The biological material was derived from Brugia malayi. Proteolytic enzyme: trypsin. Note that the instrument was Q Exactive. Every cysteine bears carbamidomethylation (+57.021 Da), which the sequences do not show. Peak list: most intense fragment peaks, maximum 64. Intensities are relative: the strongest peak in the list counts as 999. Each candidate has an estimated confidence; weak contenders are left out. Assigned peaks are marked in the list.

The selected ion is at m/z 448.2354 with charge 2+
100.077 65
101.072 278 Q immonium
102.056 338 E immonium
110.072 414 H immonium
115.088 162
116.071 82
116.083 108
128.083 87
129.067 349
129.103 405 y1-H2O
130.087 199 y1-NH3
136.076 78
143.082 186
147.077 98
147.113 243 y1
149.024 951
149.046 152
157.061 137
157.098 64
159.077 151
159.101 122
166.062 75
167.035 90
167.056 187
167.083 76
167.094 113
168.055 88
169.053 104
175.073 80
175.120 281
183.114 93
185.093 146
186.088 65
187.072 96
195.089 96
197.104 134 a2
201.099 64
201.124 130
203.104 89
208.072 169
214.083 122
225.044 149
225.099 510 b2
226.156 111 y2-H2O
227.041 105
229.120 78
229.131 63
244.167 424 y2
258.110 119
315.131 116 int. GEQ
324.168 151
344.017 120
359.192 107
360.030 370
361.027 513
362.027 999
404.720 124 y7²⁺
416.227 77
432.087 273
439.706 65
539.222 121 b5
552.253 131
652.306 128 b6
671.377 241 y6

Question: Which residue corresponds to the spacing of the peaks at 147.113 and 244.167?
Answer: The spacing comes out at 97.054. That corresponds to proline (P), residue mass 97.053.

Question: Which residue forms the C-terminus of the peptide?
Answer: K = lysine.

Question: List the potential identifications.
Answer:
1. SHGEQLPK [secure, 98%]

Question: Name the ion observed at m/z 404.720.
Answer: For m/z 404.720, the assignment is y7²⁺: the last 7 residues (HGEQLPK), charge 2+.

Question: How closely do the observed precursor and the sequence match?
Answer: The error is +0.4 ppm, given a calculated m/z of 448.2352.